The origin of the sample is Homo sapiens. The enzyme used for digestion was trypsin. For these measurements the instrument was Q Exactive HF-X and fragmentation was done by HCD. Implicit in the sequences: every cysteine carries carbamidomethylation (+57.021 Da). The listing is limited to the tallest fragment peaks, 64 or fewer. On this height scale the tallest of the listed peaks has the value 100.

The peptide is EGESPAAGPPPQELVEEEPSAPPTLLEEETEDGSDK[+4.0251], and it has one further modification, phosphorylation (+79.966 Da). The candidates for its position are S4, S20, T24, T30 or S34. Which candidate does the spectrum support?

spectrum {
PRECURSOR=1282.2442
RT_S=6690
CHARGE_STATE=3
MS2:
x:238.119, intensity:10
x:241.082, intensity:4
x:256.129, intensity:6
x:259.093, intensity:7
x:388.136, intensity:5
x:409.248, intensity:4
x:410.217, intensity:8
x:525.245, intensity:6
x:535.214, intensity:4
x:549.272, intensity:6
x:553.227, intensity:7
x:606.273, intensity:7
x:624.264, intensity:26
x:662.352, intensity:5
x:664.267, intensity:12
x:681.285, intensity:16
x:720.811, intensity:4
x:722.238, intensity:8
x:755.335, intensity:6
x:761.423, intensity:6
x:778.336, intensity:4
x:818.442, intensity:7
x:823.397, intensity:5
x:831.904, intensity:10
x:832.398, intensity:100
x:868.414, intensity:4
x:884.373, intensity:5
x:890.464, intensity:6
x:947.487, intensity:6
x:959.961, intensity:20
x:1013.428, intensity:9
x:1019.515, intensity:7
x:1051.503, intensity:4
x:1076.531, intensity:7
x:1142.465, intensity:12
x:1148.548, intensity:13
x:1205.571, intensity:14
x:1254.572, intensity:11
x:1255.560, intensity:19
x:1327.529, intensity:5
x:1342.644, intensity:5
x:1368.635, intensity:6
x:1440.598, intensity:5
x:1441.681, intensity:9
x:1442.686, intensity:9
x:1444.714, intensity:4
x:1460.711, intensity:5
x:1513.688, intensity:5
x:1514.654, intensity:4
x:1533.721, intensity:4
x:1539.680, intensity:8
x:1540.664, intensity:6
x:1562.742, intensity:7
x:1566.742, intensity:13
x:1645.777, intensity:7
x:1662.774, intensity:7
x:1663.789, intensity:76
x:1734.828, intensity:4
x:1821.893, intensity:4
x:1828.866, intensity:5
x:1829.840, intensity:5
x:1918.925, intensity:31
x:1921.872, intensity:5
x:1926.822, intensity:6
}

b7 at 722.238, y18^2+ at 959.961 and y18 at 1918.925 can be explained by S4 but not by S20. y15^2+ at 832.398, y15 at 1663.789 and y18 at 1918.925 can be matched with the modification on S4, but not with it on T24. y15^2+ at 832.398, y15 at 1663.789 and y18 at 1918.925 can be explained by S4 but not by T30. S4 is the site: EGES[+79.9663]PAAGPPPQELVEEEPSAPPTLLEEETEDGSDK[+4.0251].

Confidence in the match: 99%
Ions assigned: {"832.398": "y15^2+", "1663.789": "y15", "1918.925": "y18", "624.264": "b7-H3PO4", "959.961": "y18^2+", "1255.560": "y11", "681.285": "b8-H3PO4", "1566.742": "y14", "1142.465": "y10", "238.119": "internal PSA-H2O", "1442.686": "b15-H3PO4 iso1", "1441.681": "b15-H3PO4", "1013.428": "y9", "410.217": "y4", "722.238": "b7", "1539.680": "b15", "259.093": "internal EE", "553.227": "b6-H3PO4", "1645.777": "y15-H2O", "755.335": "y7", "1926.822": "b18", "525.245": "y5", "549.272": "internal PPPQE", "256.129": "internal PSA", "1368.635": "y12", "1829.840": "y34^2+", "1327.529": "b13", "823.397": "y15-H2O^2+", "1440.598": "b14", "388.136": "internal EEE", "884.373": "y8", "1342.644": "b14-H3PO4", "662.352": "internal PPPQEL", "1734.828": "y16", "241.082": "internal EE-H2O", "1533.721": "y28^2+", "409.248": "internal PPTL", "778.336": "b9-H3PO4"}